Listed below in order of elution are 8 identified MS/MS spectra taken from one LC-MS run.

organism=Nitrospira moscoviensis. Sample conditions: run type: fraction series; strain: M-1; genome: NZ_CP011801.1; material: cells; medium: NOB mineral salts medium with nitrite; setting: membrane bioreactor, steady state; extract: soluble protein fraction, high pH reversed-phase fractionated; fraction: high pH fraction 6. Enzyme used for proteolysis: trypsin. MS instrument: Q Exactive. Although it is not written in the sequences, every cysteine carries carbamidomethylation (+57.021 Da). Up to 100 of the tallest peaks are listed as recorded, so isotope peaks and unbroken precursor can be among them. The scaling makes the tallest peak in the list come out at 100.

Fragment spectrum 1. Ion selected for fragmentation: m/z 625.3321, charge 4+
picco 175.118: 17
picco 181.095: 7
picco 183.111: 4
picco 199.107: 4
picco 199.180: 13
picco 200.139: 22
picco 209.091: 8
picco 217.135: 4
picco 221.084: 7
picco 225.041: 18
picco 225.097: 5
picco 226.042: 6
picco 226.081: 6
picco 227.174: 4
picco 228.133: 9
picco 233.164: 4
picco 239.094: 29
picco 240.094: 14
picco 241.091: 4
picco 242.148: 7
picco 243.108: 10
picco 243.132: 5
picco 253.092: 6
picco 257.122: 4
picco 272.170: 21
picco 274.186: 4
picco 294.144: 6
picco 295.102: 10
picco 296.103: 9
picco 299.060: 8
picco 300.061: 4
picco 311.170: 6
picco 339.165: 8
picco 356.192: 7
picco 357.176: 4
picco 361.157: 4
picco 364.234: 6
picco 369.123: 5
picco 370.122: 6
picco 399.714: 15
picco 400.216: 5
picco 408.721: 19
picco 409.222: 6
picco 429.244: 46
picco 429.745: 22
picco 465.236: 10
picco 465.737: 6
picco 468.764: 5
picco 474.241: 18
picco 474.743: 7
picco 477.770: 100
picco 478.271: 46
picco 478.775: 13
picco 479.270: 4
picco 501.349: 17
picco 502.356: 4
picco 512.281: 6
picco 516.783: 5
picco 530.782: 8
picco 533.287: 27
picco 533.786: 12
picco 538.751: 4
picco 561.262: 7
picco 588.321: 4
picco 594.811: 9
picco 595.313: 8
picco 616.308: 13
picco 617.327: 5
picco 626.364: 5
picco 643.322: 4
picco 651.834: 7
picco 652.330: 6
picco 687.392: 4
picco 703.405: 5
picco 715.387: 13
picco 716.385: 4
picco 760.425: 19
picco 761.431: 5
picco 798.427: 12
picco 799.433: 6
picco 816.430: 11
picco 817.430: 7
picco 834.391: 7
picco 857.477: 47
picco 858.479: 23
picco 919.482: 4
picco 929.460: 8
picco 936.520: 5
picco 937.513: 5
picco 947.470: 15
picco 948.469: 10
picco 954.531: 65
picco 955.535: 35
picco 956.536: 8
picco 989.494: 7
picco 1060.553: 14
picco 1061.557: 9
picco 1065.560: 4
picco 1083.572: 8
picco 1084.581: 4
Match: LLHDHVTMLQNIEPPGSDKVVR (99%)
Identified fragments: [(175.118, "y1"), (199.180, "a2"), (200.139, "internal NI-CO"), (225.097, "internal HD-CO"), (227.174, "b2"), (228.133, "internal NI"), (242.148, "internal LQ"), (243.108, "internal QN"), (243.132, "internal IE"), (253.092, "internal HD"), (274.186, "y2"), (339.165, "internal PPGS"), (356.192, "internal LQN"), (357.176, "internal NIE"), (364.234, "b3"), (399.714, "b7-H2O++"), (400.216, "b7-H2O++ iso1"), (408.721, "b7++"), (409.222, "b7++ iso1"), (429.244, "y8++"), (429.745, "y8++ iso1"), (465.236, "b8-H2O++"), (465.737, "b8-H2O++ iso1"), (468.764, "y9-H2O++"), (474.241, "b8++"), (474.743, "b8++ iso1"), (477.770, "y9++"), (478.271, "y9++ iso1"), (478.775, "y9++ iso2"), (501.349, "y4"), (502.356, "y4 iso1"), (530.782, "b9++"), (533.287, "y10-H2O++"), (533.786, "y10-H2O++ iso1"), (588.321, "a5"), (594.811, "b10++"), (595.313, "b10++ iso1"), (616.308, "b5"), (643.322, "b11-NH3++"), (651.834, "b11++"), (652.330, "b11++ iso1"), (687.392, "a6"), (703.405, "y6"), (715.387, "b6"), (716.385, "b6 iso1"), (760.425, "y7"), (761.431, "y7 iso1"), (798.427, "b7-H2O"), (799.433, "b7-H2O iso1"), (816.430, "b7"), (817.430, "b7 iso1"), (857.477, "y8"), (858.479, "y8 iso1"), (919.482, "a8"), (929.460, "b8-H2O"), (936.520, "y9-H2O"), (937.513, "y9-NH3"), (947.470, "b8"), (948.469, "b8 iso1"), (954.531, "y9"), (955.535, "y9 iso1"), (956.536, "y9 iso2"), (1060.553, "b9"), (1061.557, "b9 iso1"), (1065.560, "y10-H2O"), (1083.572, "y10"), (1084.581, "y10 iso1")]

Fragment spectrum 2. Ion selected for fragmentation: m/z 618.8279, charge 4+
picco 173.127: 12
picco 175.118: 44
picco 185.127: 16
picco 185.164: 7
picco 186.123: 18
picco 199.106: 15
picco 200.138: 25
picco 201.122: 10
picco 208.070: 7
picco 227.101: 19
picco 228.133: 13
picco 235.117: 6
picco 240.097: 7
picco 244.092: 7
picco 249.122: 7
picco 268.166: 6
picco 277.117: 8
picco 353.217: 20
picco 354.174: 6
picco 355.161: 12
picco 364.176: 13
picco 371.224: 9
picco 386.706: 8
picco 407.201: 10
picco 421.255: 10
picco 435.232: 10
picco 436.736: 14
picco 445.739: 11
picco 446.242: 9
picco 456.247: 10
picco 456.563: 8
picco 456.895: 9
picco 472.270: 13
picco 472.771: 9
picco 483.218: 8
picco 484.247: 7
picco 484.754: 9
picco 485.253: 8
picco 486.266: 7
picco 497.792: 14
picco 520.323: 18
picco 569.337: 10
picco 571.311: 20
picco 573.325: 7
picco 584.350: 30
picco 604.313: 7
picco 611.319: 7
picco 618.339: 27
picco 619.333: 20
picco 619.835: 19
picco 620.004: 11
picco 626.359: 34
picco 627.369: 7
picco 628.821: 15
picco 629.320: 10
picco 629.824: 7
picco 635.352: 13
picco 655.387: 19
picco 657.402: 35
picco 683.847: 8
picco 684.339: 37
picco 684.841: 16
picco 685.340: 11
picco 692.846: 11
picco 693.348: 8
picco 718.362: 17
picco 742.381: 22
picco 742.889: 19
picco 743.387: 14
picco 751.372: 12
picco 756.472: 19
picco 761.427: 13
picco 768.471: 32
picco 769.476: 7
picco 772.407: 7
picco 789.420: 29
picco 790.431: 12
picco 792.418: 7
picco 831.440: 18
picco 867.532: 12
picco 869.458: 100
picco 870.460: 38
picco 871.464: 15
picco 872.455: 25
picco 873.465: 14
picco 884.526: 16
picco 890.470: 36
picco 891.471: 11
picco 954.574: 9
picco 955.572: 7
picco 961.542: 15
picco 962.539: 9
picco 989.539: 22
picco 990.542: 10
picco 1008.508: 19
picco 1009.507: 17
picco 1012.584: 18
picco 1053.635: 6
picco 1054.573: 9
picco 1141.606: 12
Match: RLGELGYTVVQDSGKPHDVVFR (99%)
Identified fragments: [(173.127, "internal TV-CO"), (175.118, "y1"), (186.123, "internal GK"), (200.138, "internal VQ-CO"), (201.122, "internal TV"), (228.133, "internal VQ"), (235.117, "internal PH"), (244.092, "internal QD"), (386.706, "y6++"), (421.255, "y3"), (435.232, "y7++"), (436.736, "b8-H2O++"), (445.739, "b8++"), (446.242, "b8++ iso1"), (486.266, "b9-H2O++"), (520.323, "y4"), (569.337, "b5"), (571.311, "y10++"), (626.359, "b6"), (628.821, "y11++"), (629.320, "y11++ iso1"), (629.824, "y11++ iso2"), (635.352, "y5"), (683.847, "y12-H2O++"), (684.339, "y12-NH3++"), (684.841, "y12-NH3++ iso1"), (685.340, "y12-NH3++ iso2"), (692.846, "y12++"), (693.348, "y12++ iso1"), (742.381, "y13++"), (742.889, "y13++ iso1"), (743.387, "y13++ iso2"), (761.427, "a7"), (772.407, "y6"), (789.420, "b7"), (869.458, "y7"), (870.460, "y7 iso1"), (871.464, "y7 iso2"), (872.455, "b8-H2O"), (873.465, "b8-H2O iso1"), (890.470, "b8"), (891.471, "b8 iso1"), (961.542, "a9"), (962.539, "a9 iso1"), (989.539, "b9"), (990.542, "b9 iso1"), (1054.573, "y9"), (1141.606, "y10")]

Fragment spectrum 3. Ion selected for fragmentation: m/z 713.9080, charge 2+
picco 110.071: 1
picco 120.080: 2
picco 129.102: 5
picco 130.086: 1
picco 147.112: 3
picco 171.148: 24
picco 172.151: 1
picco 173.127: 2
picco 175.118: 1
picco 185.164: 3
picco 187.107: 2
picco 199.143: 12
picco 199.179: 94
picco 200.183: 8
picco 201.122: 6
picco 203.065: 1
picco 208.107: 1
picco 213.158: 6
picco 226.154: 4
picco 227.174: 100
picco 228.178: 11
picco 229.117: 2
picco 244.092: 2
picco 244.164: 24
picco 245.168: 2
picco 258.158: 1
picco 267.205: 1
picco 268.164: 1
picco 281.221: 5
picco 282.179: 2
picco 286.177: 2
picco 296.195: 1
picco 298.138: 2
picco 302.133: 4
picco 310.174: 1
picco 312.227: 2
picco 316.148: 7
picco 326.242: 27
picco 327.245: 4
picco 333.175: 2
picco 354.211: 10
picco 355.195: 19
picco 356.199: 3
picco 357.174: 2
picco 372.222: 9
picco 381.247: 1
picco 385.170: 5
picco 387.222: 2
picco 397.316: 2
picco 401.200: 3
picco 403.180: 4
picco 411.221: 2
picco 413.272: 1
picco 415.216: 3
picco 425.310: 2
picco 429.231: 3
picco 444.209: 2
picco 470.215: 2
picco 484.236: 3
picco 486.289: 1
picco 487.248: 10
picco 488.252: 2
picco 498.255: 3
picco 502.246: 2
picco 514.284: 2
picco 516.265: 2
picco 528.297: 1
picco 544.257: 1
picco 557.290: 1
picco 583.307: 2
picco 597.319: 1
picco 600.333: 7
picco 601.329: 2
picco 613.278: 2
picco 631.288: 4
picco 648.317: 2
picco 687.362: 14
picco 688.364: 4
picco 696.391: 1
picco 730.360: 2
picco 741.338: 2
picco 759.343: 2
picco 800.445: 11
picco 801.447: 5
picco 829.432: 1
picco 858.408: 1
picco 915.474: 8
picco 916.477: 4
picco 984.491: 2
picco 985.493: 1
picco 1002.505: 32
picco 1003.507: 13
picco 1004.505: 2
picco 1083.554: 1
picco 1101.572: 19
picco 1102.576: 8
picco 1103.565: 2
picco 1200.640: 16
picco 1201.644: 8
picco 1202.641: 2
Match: LIVVSDLSLDQPK (99%)
Identified fragments: [(129.102, "y1-H2O"), (130.086, "y1-NH3"), (147.112, "y1"), (171.148, "internal VV-CO"), (172.151, "internal VV-CO iso1"), (173.127, "internal LS-CO"), (185.164, "internal IV-CO"), (187.107, "internal VS"), (199.143, "internal VV"), (199.179, "a2"), (200.183, "a2 iso1"), (201.122, "internal LS"), (203.065, "internal SD"), (213.158, "internal IV"), (226.154, "y2-H2O"), (227.174, "b2"), (228.178, "b2 iso1"), (229.117, "internal DL"), (244.092, "internal DQ"), (244.164, "y2"), (245.168, "y2 iso1"), (298.138, "internal SDL-H2O"), (302.133, "internal VSD"), (312.227, "internal IVV"), (316.148, "internal SDL"), (326.242, "b3"), (327.245, "b3 iso1"), (354.211, "y3-H2O"), (355.195, "y3-NH3"), (356.199, "y3-NH3 iso1"), (357.174, "internal LDQ"), (372.222, "y3"), (397.316, "a4"), (401.200, "internal VVSD"), (403.180, "internal SDLS"), (415.216, "internal VSDL"), (425.310, "b4"), (429.231, "internal DLSL"), (444.209, "internal SLDQ"), (487.248, "y4"), (488.252, "y4 iso1"), (583.307, "y5-NH3"), (600.333, "y5"), (687.362, "y6"), (688.364, "y6 iso1"), (800.445, "y7"), (801.447, "y7 iso1"), (915.474, "y8"), (916.477, "y8 iso1"), (984.491, "y9-H2O"), (985.493, "y9-H2O iso1"), (1002.505, "y9"), (1003.507, "y9 iso1"), (1004.505, "y9 iso2"), (1083.554, "y10-H2O"), (1101.572, "y10"), (1102.576, "y10 iso1"), (1200.640, "y11"), (1201.644, "y11 iso1"), (1202.641, "y11 iso2")]

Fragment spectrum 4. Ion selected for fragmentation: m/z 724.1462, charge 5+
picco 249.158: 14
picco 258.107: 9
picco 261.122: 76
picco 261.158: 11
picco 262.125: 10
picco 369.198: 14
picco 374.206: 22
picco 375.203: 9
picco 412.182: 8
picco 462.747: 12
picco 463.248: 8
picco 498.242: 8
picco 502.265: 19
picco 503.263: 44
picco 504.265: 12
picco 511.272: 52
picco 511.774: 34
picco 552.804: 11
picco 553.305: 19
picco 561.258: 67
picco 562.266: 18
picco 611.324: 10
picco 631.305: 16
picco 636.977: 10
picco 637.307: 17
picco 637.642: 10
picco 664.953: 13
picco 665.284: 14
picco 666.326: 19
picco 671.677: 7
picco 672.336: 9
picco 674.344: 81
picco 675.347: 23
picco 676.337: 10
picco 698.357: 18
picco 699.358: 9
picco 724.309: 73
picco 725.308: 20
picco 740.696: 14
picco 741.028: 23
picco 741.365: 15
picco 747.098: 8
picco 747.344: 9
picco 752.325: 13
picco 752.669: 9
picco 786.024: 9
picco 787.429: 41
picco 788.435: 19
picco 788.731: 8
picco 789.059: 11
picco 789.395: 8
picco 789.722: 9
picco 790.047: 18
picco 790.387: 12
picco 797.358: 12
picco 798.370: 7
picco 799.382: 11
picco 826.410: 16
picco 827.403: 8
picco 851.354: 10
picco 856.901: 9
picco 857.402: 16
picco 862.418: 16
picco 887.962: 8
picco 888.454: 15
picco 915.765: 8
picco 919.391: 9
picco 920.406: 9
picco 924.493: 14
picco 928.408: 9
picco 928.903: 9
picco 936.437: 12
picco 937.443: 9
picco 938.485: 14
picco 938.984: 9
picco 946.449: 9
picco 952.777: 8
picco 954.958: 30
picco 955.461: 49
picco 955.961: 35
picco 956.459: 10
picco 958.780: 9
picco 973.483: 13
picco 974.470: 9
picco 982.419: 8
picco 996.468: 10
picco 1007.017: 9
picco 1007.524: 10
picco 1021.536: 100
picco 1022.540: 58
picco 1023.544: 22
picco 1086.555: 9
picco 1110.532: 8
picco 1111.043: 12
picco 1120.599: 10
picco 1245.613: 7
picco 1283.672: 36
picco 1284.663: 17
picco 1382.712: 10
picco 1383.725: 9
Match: LEPYLQECGYSTYHTGPTHVYVPHLIGEEAR (90%)
Identified fragments: [(374.206, "y10+++"), (375.203, "y3"), (462.747, "y8++"), (463.248, "y8++ iso1"), (502.265, "y9-H2O++"), (511.272, "y9++"), (511.774, "y9++ iso1"), (561.258, "y5"), (562.266, "y5 iso1"), (631.305, "internal PYLQE"), (671.677, "y18+++"), (674.344, "y6"), (675.347, "y6 iso1"), (787.429, "y7"), (788.435, "y7 iso1"), (788.731, "y21+++"), (789.059, "y21+++ iso1"), (789.395, "y21+++ iso2"), (789.722, "y21+++ iso3"), (887.962, "y16++"), (924.493, "y8"), (938.485, "y17++"), (938.984, "y17++ iso1"), (1007.017, "y18++"), (1007.524, "y18++ iso1"), (1021.536, "y9"), (1022.540, "y9 iso1"), (1023.544, "y9 iso2"), (1120.599, "y10"), (1283.672, "y11")]
Another precursor seems to contribute: IFPVDSEHSAIFQSLEGHR/3 at m/z 723.69, with b2 261.158, y3 369.198, y4 498.242, y5 611.324, y6 698.357, y7 826.410, y8 973.483

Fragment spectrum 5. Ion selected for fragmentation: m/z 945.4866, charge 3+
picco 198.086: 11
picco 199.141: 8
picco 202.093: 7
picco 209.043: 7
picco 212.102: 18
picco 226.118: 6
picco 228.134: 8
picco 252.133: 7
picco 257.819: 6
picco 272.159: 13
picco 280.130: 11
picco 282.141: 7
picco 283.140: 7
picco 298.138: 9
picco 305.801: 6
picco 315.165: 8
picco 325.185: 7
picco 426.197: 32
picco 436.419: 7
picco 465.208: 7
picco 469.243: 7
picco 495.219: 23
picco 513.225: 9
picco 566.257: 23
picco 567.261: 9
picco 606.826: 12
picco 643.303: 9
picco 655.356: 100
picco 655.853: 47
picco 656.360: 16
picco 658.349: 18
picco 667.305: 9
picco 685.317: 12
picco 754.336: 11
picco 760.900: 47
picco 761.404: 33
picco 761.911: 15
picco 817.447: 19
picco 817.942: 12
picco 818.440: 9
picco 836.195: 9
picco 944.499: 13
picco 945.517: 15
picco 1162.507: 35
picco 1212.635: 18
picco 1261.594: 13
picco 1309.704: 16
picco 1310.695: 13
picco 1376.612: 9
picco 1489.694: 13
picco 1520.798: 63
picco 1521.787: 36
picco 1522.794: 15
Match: [-17.0265]-QSVQSATSSATAVIPNPPTIKDSPAVER (90%)
Identified fragments: [(212.102, "internal PN"), (228.134, "internal VQ"), (272.159, "internal TAV"), (280.130, "b3-H2O"), (298.138, "b3"), (315.165, "internal SVQ"), (325.185, "internal IPN"), (426.197, "b4"), (495.219, "b5-H2O"), (513.225, "b5"), (566.257, "b6-H2O"), (567.261, "b6-H2O iso1"), (606.826, "y11++"), (655.356, "y12++"), (655.853, "y12++ iso1"), (656.360, "y12++ iso2"), (658.349, "y6"), (667.305, "b7-H2O"), (685.317, "b7"), (754.336, "b8-H2O"), (760.900, "y14++"), (761.404, "y14++ iso1"), (761.911, "y14++ iso2"), (817.447, "y15++"), (817.942, "y15++ iso1"), (818.440, "y15++ iso2"), (1212.635, "y11"), (1309.704, "y12"), (1520.798, "y14")]

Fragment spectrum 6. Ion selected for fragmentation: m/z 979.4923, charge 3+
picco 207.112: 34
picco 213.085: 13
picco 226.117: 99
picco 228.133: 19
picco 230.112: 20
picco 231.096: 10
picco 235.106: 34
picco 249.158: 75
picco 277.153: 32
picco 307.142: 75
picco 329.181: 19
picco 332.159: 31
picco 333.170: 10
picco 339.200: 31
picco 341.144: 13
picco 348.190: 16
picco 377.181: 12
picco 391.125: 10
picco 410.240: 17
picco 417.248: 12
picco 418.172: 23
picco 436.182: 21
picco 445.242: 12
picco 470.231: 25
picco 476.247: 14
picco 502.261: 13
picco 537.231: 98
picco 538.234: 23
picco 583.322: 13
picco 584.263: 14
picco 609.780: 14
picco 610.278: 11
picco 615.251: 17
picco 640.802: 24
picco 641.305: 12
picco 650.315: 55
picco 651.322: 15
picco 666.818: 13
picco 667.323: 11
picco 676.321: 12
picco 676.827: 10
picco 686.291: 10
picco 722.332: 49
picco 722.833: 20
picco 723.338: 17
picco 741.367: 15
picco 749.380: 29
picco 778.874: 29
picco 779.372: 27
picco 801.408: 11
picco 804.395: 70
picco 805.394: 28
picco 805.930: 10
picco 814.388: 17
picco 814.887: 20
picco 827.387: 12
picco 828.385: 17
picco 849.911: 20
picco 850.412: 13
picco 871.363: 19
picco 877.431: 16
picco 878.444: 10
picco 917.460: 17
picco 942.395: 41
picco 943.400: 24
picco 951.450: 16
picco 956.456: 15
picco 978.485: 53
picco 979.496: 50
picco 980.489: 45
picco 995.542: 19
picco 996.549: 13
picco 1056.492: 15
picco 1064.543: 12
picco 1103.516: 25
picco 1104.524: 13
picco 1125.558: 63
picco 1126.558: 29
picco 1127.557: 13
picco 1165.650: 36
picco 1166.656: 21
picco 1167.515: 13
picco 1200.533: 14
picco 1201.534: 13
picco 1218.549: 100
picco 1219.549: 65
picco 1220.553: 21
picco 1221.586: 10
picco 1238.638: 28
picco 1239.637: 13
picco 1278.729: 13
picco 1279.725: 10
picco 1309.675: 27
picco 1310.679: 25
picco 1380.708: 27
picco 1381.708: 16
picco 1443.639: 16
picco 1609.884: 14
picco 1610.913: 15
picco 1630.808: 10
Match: YIAGQAHSQFDPQLAALFTQVITECK (99%)
Identified fragments: [(213.085, "internal DP"), (226.117, "internal PQ"), (228.133, "internal QV"), (230.112, "internal TQ"), (231.096, "internal TE"), (249.158, "a2"), (277.153, "b2"), (307.142, "y2"), (329.181, "internal TQV"), (339.200, "internal PQL"), (341.144, "internal DPQ"), (348.190, "b3"), (377.181, "internal FTQ"), (391.125, "internal TEC"), (410.240, "internal PQLA"), (418.172, "y3-H2O"), (436.182, "y3"), (476.247, "internal FTQV"), (537.231, "y4"), (538.234, "y4 iso1"), (609.780, "b11++"), (610.278, "b11++ iso1"), (650.315, "y5"), (651.322, "y5 iso1"), (722.332, "b13++"), (722.833, "b13++ iso1"), (723.338, "b13++ iso2"), (741.367, "b7"), (749.380, "y6"), (778.874, "b14++"), (779.372, "b14++ iso1"), (814.388, "b15++"), (814.887, "b15++ iso1"), (828.385, "b8"), (849.911, "b16++"), (850.412, "b16++ iso1"), (877.431, "y7"), (917.460, "y16++"), (956.456, "b9"), (1103.516, "b10"), (1104.524, "b10 iso1"), (1125.558, "y9"), (1126.558, "y9 iso1"), (1127.557, "y9 iso2"), (1200.533, "b11-H2O"), (1201.534, "b11-H2O iso1"), (1218.549, "b11"), (1219.549, "b11 iso1"), (1220.553, "b11 iso2"), (1238.638, "y10"), (1239.637, "y10 iso1"), (1309.675, "y11"), (1310.679, "y11 iso1"), (1380.708, "y12"), (1381.708, "y12 iso1"), (1443.639, "b13")]

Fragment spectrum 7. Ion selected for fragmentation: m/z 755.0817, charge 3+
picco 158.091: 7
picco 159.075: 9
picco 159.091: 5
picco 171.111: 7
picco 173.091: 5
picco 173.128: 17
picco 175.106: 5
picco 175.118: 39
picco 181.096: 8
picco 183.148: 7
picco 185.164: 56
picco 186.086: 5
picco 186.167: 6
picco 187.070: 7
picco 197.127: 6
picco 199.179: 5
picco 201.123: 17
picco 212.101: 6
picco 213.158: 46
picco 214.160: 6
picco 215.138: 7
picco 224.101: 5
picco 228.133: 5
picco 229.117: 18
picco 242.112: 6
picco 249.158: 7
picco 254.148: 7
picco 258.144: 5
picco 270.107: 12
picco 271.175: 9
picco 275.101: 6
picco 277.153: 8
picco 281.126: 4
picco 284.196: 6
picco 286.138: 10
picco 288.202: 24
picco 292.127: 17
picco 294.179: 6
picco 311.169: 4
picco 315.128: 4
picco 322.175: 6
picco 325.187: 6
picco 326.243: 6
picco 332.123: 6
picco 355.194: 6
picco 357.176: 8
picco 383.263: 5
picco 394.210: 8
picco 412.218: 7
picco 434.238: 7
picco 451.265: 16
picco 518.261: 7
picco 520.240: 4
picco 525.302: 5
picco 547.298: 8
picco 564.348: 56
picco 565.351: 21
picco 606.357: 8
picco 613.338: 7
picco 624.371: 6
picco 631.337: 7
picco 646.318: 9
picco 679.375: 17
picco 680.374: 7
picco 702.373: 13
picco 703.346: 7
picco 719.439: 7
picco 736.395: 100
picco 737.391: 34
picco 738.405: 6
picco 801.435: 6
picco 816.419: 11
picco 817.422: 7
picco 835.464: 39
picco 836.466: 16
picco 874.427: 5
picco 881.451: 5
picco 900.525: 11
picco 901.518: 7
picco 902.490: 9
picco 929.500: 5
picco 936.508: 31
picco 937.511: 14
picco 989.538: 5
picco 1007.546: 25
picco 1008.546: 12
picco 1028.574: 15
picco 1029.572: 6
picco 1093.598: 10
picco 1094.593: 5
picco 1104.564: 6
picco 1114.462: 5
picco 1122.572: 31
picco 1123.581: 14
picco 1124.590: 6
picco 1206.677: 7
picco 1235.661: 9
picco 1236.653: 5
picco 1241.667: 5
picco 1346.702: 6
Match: LVIGPGSLYQIDATVGDIYLR (99%)
Identified fragments: [(158.091, "y1-NH3"), (159.075, "internal DA-CO"), (171.111, "internal IG"), (173.091, "internal AT"), (173.128, "internal SL-CO"), (175.118, "y1"), (185.164, "a2"), (186.167, "a2 iso1"), (187.070, "internal DA"), (201.123, "internal SL"), (212.101, "internal GPG"), (213.158, "b2"), (214.160, "b2 iso1"), (224.101, "internal PGS-H2O"), (229.117, "internal ID"), (242.112, "internal PGS"), (249.158, "internal LY-CO"), (258.144, "internal GSL"), (271.175, "y2-NH3"), (277.153, "internal LY"), (286.138, "internal GDI"), (288.202, "y2"), (292.127, "internal YQ"), (325.187, "internal IGPG"), (326.243, "b3"), (355.194, "internal PGSL"), (357.176, "internal QID"), (383.263, "b4"), (434.238, "y3-NH3"), (451.265, "y3"), (518.261, "internal PGSLY"), (520.240, "internal YQID"), (564.348, "y4"), (565.351, "y4 iso1"), (606.357, "b7-H2O"), (624.371, "b7"), (646.318, "internal PGSLYQ"), (679.375, "y5"), (680.374, "y5 iso1"), (719.439, "b8-H2O"), (736.395, "y6"), (835.464, "y7"), (836.466, "y7 iso1"), (936.508, "y8"), (937.511, "y8 iso1"), (989.538, "y9-H2O"), (1007.546, "y9"), (1008.546, "y9 iso1"), (1028.574, "b10"), (1029.572, "b10 iso1"), (1104.564, "y10-H2O"), (1122.572, "y10"), (1123.581, "y10 iso1"), (1124.590, "y10 iso2"), (1235.661, "y11"), (1236.653, "y11 iso1"), (1346.702, "y12-NH3")]

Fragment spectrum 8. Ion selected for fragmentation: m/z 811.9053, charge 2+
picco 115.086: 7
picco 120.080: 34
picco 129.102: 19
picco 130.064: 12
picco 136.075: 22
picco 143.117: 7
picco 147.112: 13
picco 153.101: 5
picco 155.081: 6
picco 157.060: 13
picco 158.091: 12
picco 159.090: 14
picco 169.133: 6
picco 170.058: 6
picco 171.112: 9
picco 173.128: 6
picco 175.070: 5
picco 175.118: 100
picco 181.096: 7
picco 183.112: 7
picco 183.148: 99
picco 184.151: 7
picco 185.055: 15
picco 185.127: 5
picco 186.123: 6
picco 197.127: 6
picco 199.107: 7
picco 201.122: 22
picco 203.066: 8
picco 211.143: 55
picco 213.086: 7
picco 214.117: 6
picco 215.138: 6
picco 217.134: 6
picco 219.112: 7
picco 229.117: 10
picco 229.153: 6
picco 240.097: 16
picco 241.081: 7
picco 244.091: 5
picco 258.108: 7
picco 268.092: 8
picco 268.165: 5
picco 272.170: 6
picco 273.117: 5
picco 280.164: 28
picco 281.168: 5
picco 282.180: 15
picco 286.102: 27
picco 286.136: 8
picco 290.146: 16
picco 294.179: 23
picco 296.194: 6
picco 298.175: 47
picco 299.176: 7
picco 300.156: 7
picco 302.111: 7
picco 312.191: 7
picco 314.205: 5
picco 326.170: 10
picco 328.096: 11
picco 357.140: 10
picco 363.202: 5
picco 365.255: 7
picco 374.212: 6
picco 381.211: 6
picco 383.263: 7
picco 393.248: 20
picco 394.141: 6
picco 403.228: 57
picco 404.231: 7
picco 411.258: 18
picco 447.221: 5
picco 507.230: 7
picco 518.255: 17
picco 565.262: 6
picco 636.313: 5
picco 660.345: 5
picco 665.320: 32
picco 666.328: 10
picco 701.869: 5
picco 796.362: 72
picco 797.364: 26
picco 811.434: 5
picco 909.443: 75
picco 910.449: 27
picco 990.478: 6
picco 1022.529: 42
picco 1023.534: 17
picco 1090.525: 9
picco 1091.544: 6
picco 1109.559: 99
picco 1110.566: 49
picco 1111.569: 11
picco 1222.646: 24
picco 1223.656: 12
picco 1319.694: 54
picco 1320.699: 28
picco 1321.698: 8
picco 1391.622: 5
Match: DSTPLSLIMFDIDR (99%)
Identified fragments: [(120.080, "imm F"), (158.091, "y1-NH3"), (171.112, "internal TP-CO"), (173.128, "internal LS-CO"), (175.070, "a2"), (175.118, "y1"), (181.096, "internal TP-H2O"), (183.112, "internal LS-H2O"), (183.148, "internal PL-CO"), (184.151, "internal PL-CO iso1"), (185.055, "b2-H2O"), (199.107, "internal TP"), (201.122, "internal LS"), (203.066, "b2"), (211.143, "internal PL"), (229.117, "internal DI"), (273.117, "y2-NH3"), (280.164, "internal PLS-H2O"), (281.168, "internal PLS-H2O iso1"), (286.102, "b3-H2O"), (286.136, "internal STP"), (290.146, "y2"), (294.179, "internal TPL-H2O"), (296.194, "internal LSL-H2O"), (298.175, "internal PLS"), (299.176, "internal PLS iso1"), (312.191, "internal TPL"), (314.205, "internal LSL"), (394.141, "internal MFD"), (403.228, "y3"), (404.231, "y3 iso1"), (411.258, "internal PLSL"), (518.255, "y4"), (660.345, "y11++"), (665.320, "y5"), (666.328, "y5 iso1"), (701.869, "y12-H2O++"), (796.362, "y6"), (797.364, "y6 iso1"), (909.443, "y7"), (910.449, "y7 iso1"), (1022.529, "y8"), (1023.534, "y8 iso1"), (1091.544, "y9-H2O"), (1109.559, "y9"), (1110.566, "y9 iso1"), (1111.569, "y9 iso2"), (1222.646, "y10"), (1223.656, "y10 iso1"), (1319.694, "y11"), (1320.699, "y11 iso1"), (1321.698, "y11 iso2")]